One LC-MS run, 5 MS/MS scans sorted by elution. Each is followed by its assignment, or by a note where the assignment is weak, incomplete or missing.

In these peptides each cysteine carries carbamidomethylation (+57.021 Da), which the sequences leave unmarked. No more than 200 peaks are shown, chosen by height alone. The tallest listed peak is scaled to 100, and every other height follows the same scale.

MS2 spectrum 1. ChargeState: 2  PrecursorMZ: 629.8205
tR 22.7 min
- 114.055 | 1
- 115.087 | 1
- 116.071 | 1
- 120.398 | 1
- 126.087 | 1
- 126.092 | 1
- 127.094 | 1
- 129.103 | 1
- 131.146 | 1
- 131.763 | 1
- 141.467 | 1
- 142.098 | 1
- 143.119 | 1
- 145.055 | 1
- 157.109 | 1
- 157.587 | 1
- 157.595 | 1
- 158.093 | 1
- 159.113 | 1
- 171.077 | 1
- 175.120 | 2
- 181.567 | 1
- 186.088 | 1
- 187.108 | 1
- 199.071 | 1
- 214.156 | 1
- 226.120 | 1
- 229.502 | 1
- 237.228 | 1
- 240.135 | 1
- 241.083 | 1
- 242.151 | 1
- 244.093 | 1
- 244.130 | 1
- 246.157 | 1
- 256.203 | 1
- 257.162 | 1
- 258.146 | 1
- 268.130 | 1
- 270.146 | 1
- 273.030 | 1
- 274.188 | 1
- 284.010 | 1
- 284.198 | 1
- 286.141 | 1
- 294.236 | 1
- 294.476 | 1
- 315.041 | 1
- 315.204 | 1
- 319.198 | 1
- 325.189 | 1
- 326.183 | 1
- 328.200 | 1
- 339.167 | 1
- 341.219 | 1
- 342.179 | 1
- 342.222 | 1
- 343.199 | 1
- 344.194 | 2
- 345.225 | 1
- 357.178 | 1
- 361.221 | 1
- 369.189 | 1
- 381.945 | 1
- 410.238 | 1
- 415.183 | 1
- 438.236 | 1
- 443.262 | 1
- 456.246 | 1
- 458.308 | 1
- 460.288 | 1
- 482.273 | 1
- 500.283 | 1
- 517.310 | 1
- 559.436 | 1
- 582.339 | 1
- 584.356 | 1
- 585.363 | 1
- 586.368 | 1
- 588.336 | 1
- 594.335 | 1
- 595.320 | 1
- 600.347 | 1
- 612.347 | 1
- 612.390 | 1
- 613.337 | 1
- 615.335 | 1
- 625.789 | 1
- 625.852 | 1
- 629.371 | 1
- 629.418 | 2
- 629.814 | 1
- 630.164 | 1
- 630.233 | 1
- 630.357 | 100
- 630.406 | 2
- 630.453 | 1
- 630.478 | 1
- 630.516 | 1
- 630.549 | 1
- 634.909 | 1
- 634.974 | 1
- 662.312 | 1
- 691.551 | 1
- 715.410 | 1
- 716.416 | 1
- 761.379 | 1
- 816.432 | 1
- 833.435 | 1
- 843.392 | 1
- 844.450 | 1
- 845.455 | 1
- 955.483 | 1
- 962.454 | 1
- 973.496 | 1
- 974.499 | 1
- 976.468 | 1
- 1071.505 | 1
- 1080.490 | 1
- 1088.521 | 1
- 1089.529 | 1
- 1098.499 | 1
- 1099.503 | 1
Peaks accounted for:
y1 +R 175.120
y2 +K[+42.0106] 345.225
y3 +L 458.308
y4 +Q 586.368
y5 +E 715.410
y6 +E 844.450
y7 +E 973.496
y8 +D 1088.521
b2 +K[+42.0106]D 286.141
b3 +E 415.183
y1-H2O 157.109
y1-NH3 158.093
y2-NH3 328.200
y7-H2O 955.483
y8-NH3 1071.505
b2-H2O 268.130
a1 143.119
a2 258.146
prec++ 629.814
Imm-K(ac)-NH3 126.092
Imm-K(ac)-NH3 13C 127.094
y5 13C 716.416
y6 13C 845.455
y7 13C 974.499
y8 13C 1089.529
Likeliest peptide: K[+42.0106]DEEEQLK[+42.0106]R
Match probability: 0.90
Modifications: acetylation on K1 and acetylation on K8; Monoisotopic mass: 1257.6201 Da; Observed mass: 1257.626 Da

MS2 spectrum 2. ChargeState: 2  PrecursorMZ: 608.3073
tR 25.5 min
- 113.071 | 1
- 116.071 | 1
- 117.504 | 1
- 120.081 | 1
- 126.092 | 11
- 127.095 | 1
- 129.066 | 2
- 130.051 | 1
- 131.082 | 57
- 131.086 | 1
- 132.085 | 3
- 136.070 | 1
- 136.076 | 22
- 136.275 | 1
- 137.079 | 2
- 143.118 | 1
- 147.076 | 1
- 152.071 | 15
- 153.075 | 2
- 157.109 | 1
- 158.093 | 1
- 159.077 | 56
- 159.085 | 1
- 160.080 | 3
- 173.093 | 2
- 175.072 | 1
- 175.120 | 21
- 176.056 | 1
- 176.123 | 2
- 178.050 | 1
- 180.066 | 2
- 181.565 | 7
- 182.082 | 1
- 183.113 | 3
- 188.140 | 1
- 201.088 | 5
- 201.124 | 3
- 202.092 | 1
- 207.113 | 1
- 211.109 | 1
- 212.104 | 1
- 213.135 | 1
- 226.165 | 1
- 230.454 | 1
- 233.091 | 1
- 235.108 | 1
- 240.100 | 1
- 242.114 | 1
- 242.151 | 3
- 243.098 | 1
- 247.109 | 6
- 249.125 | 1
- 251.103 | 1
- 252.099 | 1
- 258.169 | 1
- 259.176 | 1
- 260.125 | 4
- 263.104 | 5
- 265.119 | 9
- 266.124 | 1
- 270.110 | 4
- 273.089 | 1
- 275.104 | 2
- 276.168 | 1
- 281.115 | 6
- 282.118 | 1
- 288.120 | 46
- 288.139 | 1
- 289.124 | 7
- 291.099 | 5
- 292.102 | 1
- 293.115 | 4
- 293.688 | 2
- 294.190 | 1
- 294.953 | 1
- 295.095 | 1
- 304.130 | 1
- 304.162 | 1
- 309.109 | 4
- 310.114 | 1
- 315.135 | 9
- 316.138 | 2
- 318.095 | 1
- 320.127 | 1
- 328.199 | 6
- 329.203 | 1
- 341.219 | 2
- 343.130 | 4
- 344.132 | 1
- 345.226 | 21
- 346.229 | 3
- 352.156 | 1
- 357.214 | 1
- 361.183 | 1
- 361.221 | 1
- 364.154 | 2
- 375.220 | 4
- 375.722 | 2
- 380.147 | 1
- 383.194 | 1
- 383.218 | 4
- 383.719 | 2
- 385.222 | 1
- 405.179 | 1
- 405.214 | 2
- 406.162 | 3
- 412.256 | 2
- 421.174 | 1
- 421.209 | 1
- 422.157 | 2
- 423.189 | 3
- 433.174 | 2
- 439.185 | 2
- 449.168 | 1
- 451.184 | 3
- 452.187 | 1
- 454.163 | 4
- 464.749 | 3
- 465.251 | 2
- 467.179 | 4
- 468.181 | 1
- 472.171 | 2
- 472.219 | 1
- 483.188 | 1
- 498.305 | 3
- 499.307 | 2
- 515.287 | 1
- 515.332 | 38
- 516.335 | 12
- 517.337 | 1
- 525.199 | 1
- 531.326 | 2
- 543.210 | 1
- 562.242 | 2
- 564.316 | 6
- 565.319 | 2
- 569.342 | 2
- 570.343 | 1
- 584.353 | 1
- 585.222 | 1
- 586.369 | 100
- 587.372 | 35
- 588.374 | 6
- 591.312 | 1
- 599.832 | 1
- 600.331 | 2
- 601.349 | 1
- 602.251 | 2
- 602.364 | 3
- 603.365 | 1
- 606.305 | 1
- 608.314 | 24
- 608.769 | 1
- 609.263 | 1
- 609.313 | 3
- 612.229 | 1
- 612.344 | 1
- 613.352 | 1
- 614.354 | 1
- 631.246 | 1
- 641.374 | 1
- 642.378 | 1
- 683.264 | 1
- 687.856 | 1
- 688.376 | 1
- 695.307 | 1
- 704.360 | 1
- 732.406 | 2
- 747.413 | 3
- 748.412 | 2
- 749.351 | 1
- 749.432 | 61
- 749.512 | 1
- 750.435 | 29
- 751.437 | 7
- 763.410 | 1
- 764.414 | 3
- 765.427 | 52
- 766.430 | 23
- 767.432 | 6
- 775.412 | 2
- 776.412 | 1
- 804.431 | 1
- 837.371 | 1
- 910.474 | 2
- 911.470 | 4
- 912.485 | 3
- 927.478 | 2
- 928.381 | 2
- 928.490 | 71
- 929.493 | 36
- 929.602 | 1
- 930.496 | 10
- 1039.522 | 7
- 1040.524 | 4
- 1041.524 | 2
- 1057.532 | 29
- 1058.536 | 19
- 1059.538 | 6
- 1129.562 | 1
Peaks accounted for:
y1 +R 175.120
y3 +KK[+100.0160] 531.326
y4 +A 602.364
y5 +Y 765.427
y5++ 383.218
y6 +Y 928.490
y6++ 464.749
y7 +E 1057.532
b2 +SA 159.077
b3 +E 288.120
b4 +Y 451.184
y1-H2O 157.109
y1-NH3 158.093
y2-H2O 385.222
y4-H2O 584.353
y6-NH3 911.470
y7-H2O 1039.522
b3-H2O 270.110
b4-H2O 433.174
a2 131.082
a3 260.125
a4 423.189
int AE-CO 173.093
int AE 201.088
int YA-CO 207.113
int YA 235.108
int EY-CO 265.119
int EY-H2O 275.104
int EY 293.115
int KK[+100.0160] 357.214
int AEY 364.154
int YAKK[+100.0160] 591.312
Imm-Y 136.076
a2 13C 132.085
Imm-Y 13C 137.079
b2 13C 160.080
y1 13C 176.123
int AE 13C 202.092
int EY-CO 13C 266.124
b3 13C 289.124
y5++ 13C 383.719
b4 13C 452.187
y6++ 13C 465.251
y4 13C 603.365
y5 13C 766.430
y5 13C2 767.432
y6 13C 929.493
y6 13C2 930.496
y7-H2O 13C 1040.524
y7-H2O 13C2 1041.524
y7 13C 1058.536
y7 13C2 1059.538
Likeliest peptide: SAEYYAKK[+100.0160]R
Match probability: 0.65
Lower-ranked matches: SAEYYAK[+100.0160]KR 0.25
Observed mass: 1214.600 Da

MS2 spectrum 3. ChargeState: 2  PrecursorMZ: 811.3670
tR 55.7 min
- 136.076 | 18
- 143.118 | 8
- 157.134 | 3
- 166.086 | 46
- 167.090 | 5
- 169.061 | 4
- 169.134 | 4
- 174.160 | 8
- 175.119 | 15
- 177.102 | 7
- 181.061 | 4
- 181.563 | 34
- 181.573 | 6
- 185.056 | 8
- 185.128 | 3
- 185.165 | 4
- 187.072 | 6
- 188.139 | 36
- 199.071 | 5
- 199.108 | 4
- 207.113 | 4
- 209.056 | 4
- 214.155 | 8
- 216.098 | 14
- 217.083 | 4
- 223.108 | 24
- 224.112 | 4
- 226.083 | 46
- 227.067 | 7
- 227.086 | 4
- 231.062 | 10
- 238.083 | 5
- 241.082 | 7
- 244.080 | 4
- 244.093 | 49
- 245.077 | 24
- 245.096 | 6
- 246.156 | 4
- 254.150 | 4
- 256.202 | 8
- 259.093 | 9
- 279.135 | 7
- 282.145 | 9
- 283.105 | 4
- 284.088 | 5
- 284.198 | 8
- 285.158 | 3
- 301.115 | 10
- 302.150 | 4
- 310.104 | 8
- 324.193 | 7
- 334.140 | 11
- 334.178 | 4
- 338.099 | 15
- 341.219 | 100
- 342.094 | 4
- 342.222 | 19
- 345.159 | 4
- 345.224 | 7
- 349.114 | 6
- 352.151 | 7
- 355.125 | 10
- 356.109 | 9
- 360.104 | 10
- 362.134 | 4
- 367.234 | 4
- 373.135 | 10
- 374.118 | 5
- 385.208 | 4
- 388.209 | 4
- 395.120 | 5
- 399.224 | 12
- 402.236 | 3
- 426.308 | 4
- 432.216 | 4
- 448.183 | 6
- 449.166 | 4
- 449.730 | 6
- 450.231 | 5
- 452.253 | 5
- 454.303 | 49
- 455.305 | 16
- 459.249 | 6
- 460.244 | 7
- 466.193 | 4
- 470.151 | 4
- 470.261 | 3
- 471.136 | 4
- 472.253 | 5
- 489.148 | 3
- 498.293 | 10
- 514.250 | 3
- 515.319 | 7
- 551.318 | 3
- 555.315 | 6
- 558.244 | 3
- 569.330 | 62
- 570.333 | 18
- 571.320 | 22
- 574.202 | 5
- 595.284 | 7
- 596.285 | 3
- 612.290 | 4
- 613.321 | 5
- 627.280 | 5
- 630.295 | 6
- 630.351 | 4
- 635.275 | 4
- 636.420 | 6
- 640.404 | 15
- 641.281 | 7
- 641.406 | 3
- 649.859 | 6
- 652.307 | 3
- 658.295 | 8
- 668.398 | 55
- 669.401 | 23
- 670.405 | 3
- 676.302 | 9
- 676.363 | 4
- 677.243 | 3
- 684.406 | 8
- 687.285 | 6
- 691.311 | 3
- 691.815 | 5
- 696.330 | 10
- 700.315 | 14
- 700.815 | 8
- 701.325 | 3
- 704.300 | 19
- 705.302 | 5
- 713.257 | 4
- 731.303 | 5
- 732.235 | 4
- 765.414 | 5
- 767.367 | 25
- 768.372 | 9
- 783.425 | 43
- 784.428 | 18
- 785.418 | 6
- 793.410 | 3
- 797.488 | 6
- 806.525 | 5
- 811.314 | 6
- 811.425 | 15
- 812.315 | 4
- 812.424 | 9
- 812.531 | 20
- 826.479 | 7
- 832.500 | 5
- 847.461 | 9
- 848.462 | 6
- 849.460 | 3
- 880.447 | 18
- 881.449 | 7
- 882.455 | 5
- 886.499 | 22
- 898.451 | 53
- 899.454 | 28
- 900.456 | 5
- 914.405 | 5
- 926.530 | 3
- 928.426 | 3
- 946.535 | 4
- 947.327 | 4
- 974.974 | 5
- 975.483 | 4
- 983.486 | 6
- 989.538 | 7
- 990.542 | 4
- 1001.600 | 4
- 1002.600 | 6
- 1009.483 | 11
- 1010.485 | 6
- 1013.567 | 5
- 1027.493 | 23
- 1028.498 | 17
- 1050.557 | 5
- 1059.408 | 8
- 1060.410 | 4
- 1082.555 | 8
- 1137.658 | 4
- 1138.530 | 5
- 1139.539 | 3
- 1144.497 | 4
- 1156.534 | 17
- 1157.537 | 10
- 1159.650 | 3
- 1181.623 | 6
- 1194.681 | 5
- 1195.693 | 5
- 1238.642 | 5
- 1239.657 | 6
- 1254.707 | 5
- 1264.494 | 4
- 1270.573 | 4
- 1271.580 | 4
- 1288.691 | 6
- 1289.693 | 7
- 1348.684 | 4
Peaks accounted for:
y1 +F 166.086
y2 +G 223.108
y3 +E 352.151
y4 +N 466.193
b2 +K[+42.0106]K[+42.0106] 341.219
b3 +L 454.303
b4 +D 569.330
b5 +V 668.398
b6 +D 783.425
b7 +D 898.451
b7++ 449.730
b8 +E 1027.493
b8++ 514.250
b9 +E 1156.534
b10 +N 1270.573
b11++ +E 700.315
y3-H2O 334.140
y4-H2O 448.183
y4-NH3 449.166
y11-NH3 1264.494
b2-NH3 324.193
b4-H2O 551.318
b6-H2O 765.414
b7-H2O 880.447
b8-H2O 1009.483
b9-H2O 1138.530
b10-NH3++ 627.280
b11-H2O++ 691.311
a1 143.118
a3 426.308
a5 640.404
int EG-H2O 169.061
int EG 187.072
int EN-CO 216.098
int DE-CO 217.083
int EN-H2O 226.083
int DE-H2O 227.067
int DD 231.062
int EE-H2O 241.082
int EN 244.093
int DE 245.077
int K[+42.0106]L-CO 256.202
int EE 259.093
int NEG-H2O 283.105
int K[+42.0106]L 284.198
int NEG 301.115
int DDE-H2O 342.094
int EEN-H2O 355.125
int DEE-H2O 356.109
int DDE 360.104
int EEN 373.135
int DEE 374.118
int K[+42.0106]LD 399.224
int DDEE 489.148
int K[+42.0106]LDV 498.293
y1 13C 167.090
y2 13C 224.112
int EN-H2O 13C 227.086
int EN 13C 245.096
b2 13C 342.222
b7++ 13C 450.231
b3 13C 455.305
b4 13C 570.333
a5 13C 641.406
b5 13C 669.401
b5 13C2 670.405
b11-H2O++ 13C 691.815
b11++ 13C 700.815
b6 13C 784.428
b7-H2O 13C 881.449
b7-H2O 13C2 882.455
b7 13C 899.454
b7 13C2 900.456
b8-H2O 13C 1010.485
b8 13C 1028.498
b9-H2O 13C 1139.539
b9 13C 1157.537
b10 13C 1271.580
Likeliest peptide: K[+42.0106]K[+42.0106]LDVDDEENEGF
Match probability: 0.80
Lower-ranked matches: [+42.0106]-KK[+42.0106]LDVDDEENEGF 0.05
Observed mass: 1620.719 Da

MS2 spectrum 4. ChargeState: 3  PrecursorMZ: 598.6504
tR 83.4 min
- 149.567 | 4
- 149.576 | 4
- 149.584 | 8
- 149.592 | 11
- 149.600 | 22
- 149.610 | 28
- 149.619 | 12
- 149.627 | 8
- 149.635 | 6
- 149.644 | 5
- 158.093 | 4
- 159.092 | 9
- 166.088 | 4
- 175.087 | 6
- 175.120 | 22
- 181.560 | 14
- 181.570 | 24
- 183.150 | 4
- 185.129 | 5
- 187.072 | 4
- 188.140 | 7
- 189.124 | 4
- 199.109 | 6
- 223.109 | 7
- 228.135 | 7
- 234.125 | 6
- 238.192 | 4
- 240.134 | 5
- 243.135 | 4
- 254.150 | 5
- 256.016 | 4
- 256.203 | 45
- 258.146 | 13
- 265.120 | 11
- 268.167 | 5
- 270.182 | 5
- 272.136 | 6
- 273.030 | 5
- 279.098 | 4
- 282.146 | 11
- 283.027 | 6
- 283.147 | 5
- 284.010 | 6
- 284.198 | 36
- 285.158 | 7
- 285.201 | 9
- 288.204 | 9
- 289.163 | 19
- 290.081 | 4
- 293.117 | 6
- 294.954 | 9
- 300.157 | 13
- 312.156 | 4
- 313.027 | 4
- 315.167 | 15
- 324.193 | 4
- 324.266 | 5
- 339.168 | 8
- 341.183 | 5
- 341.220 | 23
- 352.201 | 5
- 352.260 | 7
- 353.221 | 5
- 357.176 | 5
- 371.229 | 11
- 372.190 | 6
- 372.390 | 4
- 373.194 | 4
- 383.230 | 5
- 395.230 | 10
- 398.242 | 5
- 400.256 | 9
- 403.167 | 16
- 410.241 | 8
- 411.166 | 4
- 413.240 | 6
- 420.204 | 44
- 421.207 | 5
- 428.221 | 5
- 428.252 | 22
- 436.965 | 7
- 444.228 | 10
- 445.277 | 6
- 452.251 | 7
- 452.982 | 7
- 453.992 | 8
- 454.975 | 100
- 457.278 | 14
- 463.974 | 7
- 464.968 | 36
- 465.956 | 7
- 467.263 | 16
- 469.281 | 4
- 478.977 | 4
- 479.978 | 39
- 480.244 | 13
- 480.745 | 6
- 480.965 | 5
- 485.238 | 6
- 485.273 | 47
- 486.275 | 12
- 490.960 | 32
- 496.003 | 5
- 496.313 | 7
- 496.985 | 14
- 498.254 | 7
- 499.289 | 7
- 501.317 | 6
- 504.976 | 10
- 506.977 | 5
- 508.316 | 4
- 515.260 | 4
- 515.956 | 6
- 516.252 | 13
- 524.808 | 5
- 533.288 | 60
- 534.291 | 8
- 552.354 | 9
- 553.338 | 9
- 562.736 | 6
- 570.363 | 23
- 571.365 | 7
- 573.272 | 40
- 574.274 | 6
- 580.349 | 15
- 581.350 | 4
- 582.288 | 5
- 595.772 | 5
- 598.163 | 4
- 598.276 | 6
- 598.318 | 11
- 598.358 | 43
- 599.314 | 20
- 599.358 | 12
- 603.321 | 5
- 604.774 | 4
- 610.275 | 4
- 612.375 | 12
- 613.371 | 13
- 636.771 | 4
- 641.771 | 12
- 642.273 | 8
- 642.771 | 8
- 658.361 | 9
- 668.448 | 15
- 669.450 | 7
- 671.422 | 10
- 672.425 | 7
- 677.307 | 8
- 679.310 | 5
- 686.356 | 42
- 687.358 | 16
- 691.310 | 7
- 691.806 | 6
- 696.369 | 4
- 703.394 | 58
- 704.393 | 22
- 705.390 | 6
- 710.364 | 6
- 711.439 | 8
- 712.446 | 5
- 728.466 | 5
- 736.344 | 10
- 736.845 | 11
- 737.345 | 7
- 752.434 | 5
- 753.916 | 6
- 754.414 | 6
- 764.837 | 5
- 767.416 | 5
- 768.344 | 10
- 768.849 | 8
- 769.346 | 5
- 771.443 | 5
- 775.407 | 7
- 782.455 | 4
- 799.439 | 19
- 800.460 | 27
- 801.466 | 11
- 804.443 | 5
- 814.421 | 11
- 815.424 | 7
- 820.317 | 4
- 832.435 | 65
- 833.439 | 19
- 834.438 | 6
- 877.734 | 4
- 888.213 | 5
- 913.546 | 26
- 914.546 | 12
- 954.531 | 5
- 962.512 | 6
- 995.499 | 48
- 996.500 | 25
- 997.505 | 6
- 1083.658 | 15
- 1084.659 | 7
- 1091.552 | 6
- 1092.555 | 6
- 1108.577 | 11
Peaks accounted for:
y1 +R 175.120
y2 +N 289.163
y3 +M 420.204
y4 +L 533.288
y5 +K[+42.0106] 703.394
y5++ 352.201
y6 +E 832.435
y7 +Y 995.499
y7++ 498.254
y8 +L 1108.577
b2 +K[+42.0106]I 284.198
b3 +C 444.228
b4 +E 573.272
b5 +L 686.356
b6 +L 799.439
b7 +Y 962.512
b8 +E 1091.552
y1-NH3 158.093
y2-NH3 272.136
y6-H2O 814.421
a2 256.203
a5 658.361
a6 771.443
int EK[+42.0106]L-H2O 395.230
int ICE 403.167
int EK[+42.0106]L 413.240
int ICEL 516.252
b2 13C 285.201
y3 13C 421.207
y4 13C 534.291
b4 13C 574.274
b5 13C 687.358
y5 13C 704.393
y6-H2O 13C 815.424
y6 13C 833.439
y6 13C2 834.438
y7 13C 996.500
y7 13C2 997.505
b8 13C 1092.555
Likeliest peptide: K[+42.0106]ICELLYEK[+42.0106]LMNR
Match probability: 0.90
Modifications: acetylation on K1 and acetylation on K9; Monoisotopic mass: 1792.9216 Da; Observed mass: 1792.929 Da

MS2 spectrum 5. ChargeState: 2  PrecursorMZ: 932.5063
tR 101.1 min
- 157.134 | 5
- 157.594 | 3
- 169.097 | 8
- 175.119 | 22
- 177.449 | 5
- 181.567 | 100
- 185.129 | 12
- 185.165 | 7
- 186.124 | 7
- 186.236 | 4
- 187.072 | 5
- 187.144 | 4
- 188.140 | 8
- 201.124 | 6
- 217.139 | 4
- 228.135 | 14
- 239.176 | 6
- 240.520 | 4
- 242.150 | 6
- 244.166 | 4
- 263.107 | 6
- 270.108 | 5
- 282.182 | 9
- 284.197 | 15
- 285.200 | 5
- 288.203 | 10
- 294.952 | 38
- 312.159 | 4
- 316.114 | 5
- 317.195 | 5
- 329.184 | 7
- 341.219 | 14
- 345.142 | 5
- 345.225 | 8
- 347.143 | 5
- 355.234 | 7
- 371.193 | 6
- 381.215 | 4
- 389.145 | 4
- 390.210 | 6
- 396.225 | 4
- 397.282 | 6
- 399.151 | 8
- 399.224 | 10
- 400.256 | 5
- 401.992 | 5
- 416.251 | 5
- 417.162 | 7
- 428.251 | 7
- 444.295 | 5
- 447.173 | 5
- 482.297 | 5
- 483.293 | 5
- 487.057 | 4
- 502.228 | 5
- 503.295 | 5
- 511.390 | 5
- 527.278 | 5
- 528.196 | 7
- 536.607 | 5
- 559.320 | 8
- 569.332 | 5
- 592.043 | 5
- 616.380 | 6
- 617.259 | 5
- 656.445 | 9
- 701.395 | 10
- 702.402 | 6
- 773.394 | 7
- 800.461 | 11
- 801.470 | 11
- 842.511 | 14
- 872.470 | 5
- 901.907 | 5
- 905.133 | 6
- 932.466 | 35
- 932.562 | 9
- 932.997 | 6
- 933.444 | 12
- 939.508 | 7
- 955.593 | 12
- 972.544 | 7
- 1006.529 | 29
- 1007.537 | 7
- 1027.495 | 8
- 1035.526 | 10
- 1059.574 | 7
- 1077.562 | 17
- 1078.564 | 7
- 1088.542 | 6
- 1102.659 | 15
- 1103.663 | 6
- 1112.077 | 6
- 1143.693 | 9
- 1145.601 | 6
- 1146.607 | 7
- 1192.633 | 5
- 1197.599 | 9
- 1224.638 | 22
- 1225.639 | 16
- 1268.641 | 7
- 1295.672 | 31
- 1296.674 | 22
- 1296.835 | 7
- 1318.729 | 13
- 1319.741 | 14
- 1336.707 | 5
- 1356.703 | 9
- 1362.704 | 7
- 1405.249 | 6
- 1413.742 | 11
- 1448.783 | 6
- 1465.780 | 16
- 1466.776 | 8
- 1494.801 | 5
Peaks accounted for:
y1 +R 175.119
y3 +TN 390.210
y4 +L 503.295
y5 +L 616.380
y9 1006.529
y10 +A 1077.562
y11 +F 1224.638
y12 +A 1295.672
y13 +K[+42.0106] 1465.780
b3 +DIK[+42.0106] 399.224
b4 +K[+42.0106] 569.332
b3-H2O 381.215
a2 201.124
int LTN 329.184
y9 13C 1007.537
y10 13C 1078.564
y11 13C 1225.639
y12 13C 1296.674
y13 13C 1466.776
Likeliest peptide: DIK[+42.0106]K[+42.0106]AFAGAFDLLTNR
Match probability: 0.90
Modifications: acetylation on K3 and acetylation on K4; Monoisotopic mass: 1862.9890 Da; Observed mass: 1862.998 Da

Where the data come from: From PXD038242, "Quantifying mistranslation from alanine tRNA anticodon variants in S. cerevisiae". Species sampled: Saccharomyces cerevisiae. Conditions of this sample: material: cells; medium: medium lacking leucine and uracil. enzyme=trypsin. These are HCD spectra acquired on Orbitrap Eclipse.